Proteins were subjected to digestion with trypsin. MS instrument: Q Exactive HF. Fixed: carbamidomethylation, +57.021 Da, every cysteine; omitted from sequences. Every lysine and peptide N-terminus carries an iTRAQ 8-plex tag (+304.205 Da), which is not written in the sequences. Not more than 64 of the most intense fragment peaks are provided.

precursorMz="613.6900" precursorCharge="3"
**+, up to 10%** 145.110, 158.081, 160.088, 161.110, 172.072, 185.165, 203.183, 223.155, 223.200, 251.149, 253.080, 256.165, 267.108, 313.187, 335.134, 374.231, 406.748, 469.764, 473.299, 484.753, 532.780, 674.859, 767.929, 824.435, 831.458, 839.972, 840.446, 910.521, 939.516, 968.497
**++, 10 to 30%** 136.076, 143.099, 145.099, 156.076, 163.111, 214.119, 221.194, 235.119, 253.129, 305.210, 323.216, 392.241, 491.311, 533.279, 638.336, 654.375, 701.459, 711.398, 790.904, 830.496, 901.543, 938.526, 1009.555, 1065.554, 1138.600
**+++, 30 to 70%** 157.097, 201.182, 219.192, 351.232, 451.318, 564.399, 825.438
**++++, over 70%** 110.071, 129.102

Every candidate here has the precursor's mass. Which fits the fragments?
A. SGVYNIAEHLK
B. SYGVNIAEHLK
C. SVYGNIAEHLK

Answer: C
Number of matched b and y ions: 13 for A, 13 for B and 15 for C.

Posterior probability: 0.99
Interpreted peaks:
451.318  y1
564.399  y2
701.459  y3
351.232  y3++
830.496  y4
901.543  y5
392.241  b1
491.311  b2
654.375  b3
711.398  b4
825.438  b5
938.526  b6
1009.555  b7
1138.600  b8
638.336  b9++
406.748  y4-H2O++
473.299  b2-H2O
910.521  a6
172.072  internal-GN
223.155  internal-HL-CO
251.149  internal-HL
267.108  internal-EH
335.134  internal-YGN
110.071  imm. H
136.076  imm. Y
305.210  cleaved tag